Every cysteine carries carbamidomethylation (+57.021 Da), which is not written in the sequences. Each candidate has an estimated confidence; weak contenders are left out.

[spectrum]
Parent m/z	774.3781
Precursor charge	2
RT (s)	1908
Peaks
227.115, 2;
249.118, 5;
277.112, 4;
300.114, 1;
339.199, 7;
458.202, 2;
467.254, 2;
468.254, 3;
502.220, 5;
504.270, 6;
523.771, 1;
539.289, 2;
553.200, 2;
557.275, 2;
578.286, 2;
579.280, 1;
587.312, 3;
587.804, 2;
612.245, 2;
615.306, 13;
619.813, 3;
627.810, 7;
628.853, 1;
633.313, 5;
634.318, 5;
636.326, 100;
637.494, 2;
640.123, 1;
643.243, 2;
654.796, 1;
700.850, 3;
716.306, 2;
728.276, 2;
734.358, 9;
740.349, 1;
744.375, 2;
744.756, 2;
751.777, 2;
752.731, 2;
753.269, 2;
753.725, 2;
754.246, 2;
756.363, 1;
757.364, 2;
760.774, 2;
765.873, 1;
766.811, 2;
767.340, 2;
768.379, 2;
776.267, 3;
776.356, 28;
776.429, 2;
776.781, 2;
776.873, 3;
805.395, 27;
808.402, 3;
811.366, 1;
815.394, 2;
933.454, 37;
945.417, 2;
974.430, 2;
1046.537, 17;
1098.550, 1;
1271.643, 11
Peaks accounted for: a2 at 249.118, b2 at 277.112, internal-PQI at 339.199, internal-PQIQ at 467.254, b4 at 502.220, y4 at 504.270, y9 2+ at 523.771, a5 at 587.312, y10 2+ at 587.804, b5 at 615.306, y11-NH3 2+ at 627.810, y5 at 633.313, y11 2+ at 636.326, y12 2+ at 700.850, y6 at 734.358, precursor-NH3 2+ at 765.873, y7 at 805.395, y8 at 933.454, y9 at 1046.537, y11 at 1271.643
Candidate peptides:
1. FEPQIQATESEIR (99%)
PTMs: none | Error: -13.6 ppm | Matched intensity: 70% | Order not shown by the fragments: S10-R13

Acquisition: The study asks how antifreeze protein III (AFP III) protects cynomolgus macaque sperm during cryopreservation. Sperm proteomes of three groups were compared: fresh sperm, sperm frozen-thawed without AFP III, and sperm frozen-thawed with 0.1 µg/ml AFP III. Recorded for this sample: organism: Macaca fascicularis; material: sperm. Enzyme used for proteolysis: trypsin. The instrument was timsTOF Pro.